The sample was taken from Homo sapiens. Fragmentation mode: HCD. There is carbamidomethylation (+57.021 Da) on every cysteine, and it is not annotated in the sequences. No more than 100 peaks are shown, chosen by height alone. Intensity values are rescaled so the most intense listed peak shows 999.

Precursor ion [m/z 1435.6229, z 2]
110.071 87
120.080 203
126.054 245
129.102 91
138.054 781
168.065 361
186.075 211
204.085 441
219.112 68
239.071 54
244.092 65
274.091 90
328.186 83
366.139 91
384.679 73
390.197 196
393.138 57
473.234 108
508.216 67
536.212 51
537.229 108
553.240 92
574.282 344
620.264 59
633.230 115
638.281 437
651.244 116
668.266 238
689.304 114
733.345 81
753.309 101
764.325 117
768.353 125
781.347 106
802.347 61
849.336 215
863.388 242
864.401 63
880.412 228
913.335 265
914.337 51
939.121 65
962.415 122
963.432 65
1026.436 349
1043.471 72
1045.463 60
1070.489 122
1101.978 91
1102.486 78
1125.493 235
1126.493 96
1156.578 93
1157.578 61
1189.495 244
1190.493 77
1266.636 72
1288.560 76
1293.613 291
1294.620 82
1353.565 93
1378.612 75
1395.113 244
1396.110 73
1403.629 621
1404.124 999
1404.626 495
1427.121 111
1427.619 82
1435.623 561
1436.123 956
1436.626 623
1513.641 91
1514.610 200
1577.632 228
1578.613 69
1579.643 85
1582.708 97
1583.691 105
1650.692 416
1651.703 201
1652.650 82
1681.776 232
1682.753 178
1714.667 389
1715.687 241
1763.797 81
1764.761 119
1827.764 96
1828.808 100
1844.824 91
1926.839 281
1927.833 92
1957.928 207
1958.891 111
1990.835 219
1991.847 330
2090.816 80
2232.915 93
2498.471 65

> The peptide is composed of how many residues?
23 residues in total.

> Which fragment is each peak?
{"110.07": "imm(H)", "120.08": "imm(F)", "129.10": "y1-H2O", "219.11": "b2", "244.09": "internal NE", "328.19": "internal DLV", "390.20": "y3", "393.14": "internal NYD", "473.23": "y4-CH4SO", "536.21": "b5-NH3", "537.23": "y4", "553.24": "b5", "574.28": "y5-CH4SO", "620.26": "y5-H2O", "638.28": "y5", "651.24": "b6-NH3", "668.27": "b6", "753.31": "y6", "764.33": "b7-NH3", "781.35": "b7", "849.34": "y13-NH3++", "863.39": "b8-NH3", "880.41": "b8", "913.34": "y7", "914.34": "y7 isotope", "1026.44": "y8", "1043.47": "b9", "1045.46": "y16++", "1101.98": "y17++", "1102.49": "y17++ isotope", "1125.49": "y9-CH4SO", "1126.49": "y9-CH4SO isotope", "1156.58": "b10", "1157.58": "b10 isotope", "1189.50": "y9", "1190.49": "y9 isotope", "1288.56": "y10", "1293.61": "b11", "1294.62": "b11 isotope", "1353.57": "b22-H2O++", "1403.63": "prec-CH4SO++", "1404.12": "prec-CH4SO++ isotope", "1404.63": "prec-CH4SO++ 2nd isotope", "1427.12": "prec-NH3++", "1427.62": "prec-NH3++ isotope", "1435.62": "prec++", "1436.12": "prec++ isotope", "1436.63": "prec++ 2nd isotope", "1577.63": "y12", "1582.71": "b13", "1650.69": "y13-CH4SO", "1651.70": "y13-CH4SO isotope", "1681.78": "b14", "1714.67": "y13", "1827.76": "y14", "1844.82": "b15", "1926.84": "y15-CH4SO", "1927.83": "y15-CH4SO isotope", "1957.93": "b16", "1990.84": "y15", "1991.85": "y15 isotope"}

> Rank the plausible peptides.
FAGNYDLVYLHCEVYLCDTM[Oxidation]NEK
How sure: confident
Competing matches: nothing close

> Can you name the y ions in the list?
y3, y4, y5, y6, y7, y8, y9, y10, y12, y13, y14, y15, y16 and y17.

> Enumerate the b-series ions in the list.
b2, b5, b6, b7, b8, b9, b10, b11, b13, b14, b15 and b16.

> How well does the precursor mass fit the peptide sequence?
With a calculated m/z of 1435.6271, the error comes to -3.0 ppm.

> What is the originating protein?
Uromodulin (UMOD, P07911), residues 555 to 577.